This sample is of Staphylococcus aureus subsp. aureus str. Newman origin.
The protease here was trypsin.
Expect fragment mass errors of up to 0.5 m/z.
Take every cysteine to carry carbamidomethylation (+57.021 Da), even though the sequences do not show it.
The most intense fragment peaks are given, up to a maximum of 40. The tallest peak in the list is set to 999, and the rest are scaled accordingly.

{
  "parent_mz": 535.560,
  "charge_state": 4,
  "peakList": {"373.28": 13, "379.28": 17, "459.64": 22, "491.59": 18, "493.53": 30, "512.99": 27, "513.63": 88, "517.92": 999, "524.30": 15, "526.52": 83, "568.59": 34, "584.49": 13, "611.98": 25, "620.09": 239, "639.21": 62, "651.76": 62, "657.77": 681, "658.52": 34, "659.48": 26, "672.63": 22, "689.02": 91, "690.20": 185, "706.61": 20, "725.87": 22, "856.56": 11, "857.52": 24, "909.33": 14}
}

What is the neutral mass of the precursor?
Using (m/z − 1.00728) × 4, the mass is 2138.211 Da.

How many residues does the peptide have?
20 residues in total.

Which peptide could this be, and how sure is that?
APIGR[Label:13C(6)15N(4)]PSPMSPWGK[Label:13C(6)15N(2)]PTLGK[Label:13C(6)15N(2)]K[Label:13C(6)15N(2)] (99%)

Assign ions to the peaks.
mz,ion
568.59,y10^2+
611.98,y11^2+
725.87,y13^2+
513.63,y14^3+
620.09,y17^3+
657.77,y18^3+
690.20,y19^3+
526.52,b15^3+

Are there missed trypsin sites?
Zero missed sites.

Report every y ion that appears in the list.
y10, y11, y13, y14, y17, y18 and y19.

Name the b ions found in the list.
b15.